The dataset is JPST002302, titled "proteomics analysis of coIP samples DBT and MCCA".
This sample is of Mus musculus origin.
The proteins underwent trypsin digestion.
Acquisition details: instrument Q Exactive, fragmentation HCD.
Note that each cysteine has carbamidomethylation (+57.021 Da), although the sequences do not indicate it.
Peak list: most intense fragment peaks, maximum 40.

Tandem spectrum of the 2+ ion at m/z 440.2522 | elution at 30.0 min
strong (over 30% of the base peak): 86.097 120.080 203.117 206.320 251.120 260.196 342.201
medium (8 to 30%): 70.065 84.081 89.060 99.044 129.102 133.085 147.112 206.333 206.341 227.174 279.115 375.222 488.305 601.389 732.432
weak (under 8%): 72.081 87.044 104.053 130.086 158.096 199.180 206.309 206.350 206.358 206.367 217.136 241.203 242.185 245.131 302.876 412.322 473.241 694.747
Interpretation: FMLLDLK
Reliability: 99%
Mods: none; Molecular formula: C42H70N8O10S; Precursor error: -4.2 ppm; Matched intensity: 63%; Bond coverage: 6 of 6; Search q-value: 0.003; Protein match: Lipoamide acyltransferase component of branched-chain alpha-keto acid dehydrogenase complex, mitochondrial (Dbt, P53395); Organism: Mus musculus; Termini: one end was not made by the enzyme; Order not fixed by the main ion series: none
Ion assignments: [(147.112, "y1"), (260.196, "y2"), (375.222, "y3"), (488.305, "y4"), (601.389, "y5"), (732.432, "y6"), (279.115, "b2"), (129.102, "y1-18"), (130.086, "y1-17"), (242.185, "y2-18"), (251.120, "a2"), (199.180, "int. LL-28"), (217.136, "int. ML-28"), (227.174, "int. LL"), (245.131, "int. ML"), (342.201, "int. LLD"), (473.241, "int. MLLD"), (84.081, "immonium K-17"), (86.097, "immonium L/I"), (104.053, "immonium M"), (120.080, "immonium F")]